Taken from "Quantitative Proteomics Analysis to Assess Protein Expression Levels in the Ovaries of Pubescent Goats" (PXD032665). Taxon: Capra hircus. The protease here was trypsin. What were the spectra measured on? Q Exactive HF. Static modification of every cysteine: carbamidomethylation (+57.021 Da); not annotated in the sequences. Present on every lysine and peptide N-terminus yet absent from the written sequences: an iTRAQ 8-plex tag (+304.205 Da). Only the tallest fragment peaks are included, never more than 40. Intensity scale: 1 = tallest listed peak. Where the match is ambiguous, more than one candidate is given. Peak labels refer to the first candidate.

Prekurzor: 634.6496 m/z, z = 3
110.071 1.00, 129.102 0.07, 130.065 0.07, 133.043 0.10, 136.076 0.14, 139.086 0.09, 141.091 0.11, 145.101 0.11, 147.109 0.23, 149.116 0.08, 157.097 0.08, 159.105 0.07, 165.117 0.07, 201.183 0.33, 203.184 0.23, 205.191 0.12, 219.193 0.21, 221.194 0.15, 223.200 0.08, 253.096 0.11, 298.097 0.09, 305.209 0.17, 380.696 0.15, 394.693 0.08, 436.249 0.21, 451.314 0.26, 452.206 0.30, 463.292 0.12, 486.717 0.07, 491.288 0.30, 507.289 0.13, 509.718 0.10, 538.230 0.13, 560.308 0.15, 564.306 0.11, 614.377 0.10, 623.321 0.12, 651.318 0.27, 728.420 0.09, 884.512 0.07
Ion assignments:
m/z 451.314: y1 +K
m/z 614.377: y2 +Y
m/z 728.420: y3 +N
m/z 884.512: y5 +GV
m/z 491.288: b1 +W
m/z 651.318: b2 +C
m/z 394.693: b3++ +H
m/z 452.206: b4++ +D
m/z 509.718: b5++ +N[Deamidated]
m/z 538.230: b6++ +G
m/z 463.292: a1
m/z 623.321: a2
m/z 129.102: internal-GV-CO
m/z 157.097: internal-GV
m/z 298.097: internal-CH
m/z 110.071: Imm-H
m/z 133.043: Imm-C(cam)
m/z 136.076: Imm-Y
m/z 305.209: cleaved tag
Best match: WCHDN[Deamidated]GVNYK
Confidence: very high, 99%
Formula: C70[13C]14H124N22[15N]2O24S; Calculated monoisotopic mass: 1900.9351 Da; Backbone bonds with an ion: 9 of 9; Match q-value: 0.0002; Species: Capra hircus; Measured neutral mass: 1900.927 Da; Residues the ladder does not order: none